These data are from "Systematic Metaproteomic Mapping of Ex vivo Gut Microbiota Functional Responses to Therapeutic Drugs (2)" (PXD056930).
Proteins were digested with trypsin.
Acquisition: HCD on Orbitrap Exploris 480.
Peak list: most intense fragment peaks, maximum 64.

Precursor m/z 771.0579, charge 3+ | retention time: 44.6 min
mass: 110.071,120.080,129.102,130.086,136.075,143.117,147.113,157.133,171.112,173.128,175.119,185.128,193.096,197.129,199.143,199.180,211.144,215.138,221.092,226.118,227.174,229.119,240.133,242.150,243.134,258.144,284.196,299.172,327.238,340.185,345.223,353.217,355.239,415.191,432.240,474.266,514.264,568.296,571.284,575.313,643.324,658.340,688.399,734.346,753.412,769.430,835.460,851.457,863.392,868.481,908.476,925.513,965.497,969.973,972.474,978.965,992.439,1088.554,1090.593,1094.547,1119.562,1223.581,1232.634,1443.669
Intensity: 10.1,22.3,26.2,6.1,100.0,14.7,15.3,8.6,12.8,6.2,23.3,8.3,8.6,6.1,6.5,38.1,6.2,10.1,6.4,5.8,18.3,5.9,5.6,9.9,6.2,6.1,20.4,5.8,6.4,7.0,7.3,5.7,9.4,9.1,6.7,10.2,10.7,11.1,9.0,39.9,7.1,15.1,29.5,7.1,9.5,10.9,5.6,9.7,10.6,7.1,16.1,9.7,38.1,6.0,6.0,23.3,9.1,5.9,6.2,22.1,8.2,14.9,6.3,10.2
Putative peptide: LIGAPPGYVGYEEGGYLTEAVR
Confidence: 99%
Molecular formula: C106H159N25O33
Error: -0.6 ppm
Explained intensity: 67%
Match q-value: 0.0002
Identified fragments: 175.119 is y(1) | 345.223 is y(3) | 474.266 is y(4) | 575.313 is y(5) | 688.399 is y(6) | 851.457 is y(7) | 908.476 is y(8) | 965.497 is y(9) | 1094.547 is y(10) | 1223.581 is y(11) | 1443.669 is y(13) | 978.965 is y(18)^2+ | 227.174 is b(2) | 284.196 is b(3) | 355.239 is b(4) | 769.430 is b(8) | 868.481 is b(9) | 925.513 is b(10) | 969.973 is y(18)-18^2+ | 199.180 is a(2) | 327.238 is a(4) | 143.117 is int(IG-28) | 171.112 is int(IG) | 193.096 is int(GY-28) | 197.129 is int(LT-18) | 215.138 is int(LT) | 221.092 is int(GY) | 226.118 is int(GAP) | 242.150 is int(IGA) | 514.264 is int(PPGYV) | 571.284 is int(PPGYVG) | 136.075 is imm Y